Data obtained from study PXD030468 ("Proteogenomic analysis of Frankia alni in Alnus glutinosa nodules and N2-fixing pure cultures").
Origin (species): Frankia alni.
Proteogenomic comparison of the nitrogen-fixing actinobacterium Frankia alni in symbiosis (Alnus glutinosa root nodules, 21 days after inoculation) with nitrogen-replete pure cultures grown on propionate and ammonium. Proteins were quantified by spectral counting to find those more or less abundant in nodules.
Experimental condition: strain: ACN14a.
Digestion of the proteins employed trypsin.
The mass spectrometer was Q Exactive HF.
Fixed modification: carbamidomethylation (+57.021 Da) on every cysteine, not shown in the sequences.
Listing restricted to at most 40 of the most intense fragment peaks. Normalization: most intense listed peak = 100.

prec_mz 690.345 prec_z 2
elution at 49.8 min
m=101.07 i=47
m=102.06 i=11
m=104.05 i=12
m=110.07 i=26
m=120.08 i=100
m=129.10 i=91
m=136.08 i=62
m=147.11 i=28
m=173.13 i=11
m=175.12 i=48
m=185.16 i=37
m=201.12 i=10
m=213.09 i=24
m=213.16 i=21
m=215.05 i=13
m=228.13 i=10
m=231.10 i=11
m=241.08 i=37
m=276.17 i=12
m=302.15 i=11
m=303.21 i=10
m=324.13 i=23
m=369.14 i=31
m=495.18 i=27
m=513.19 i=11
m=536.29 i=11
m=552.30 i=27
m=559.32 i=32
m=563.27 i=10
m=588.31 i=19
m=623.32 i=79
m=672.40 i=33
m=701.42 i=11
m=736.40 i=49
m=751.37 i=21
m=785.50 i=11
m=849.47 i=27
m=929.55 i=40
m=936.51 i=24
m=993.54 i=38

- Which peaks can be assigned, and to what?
  101.07: immonium Q, 102.06: a1+, 104.05: immonium M, 175.12: y1+, 231.10: a2+, 241.08: b2-H2O+, 276.17: y2+, 369.14: b3-H2O+, 513.19: b5-H2O+, 536.29: y4+, 552.30: y10-H2O++, 559.32: y5-CH4SO+, 623.32: y5+, 672.40: y6-CH4SO+, 736.40: y6+, 929.55: y9-CH4SO+, 936.51: y8+, 993.54: y9+

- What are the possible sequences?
  EEQGSLLSM[+15.9949]LTR - 99%

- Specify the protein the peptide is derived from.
  Transcriptional regulator (FRAAL0711, Q0RSS5), residues 119 to 130.

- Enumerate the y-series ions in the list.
  y1, y2, y4, y5, y6, y8 and y9.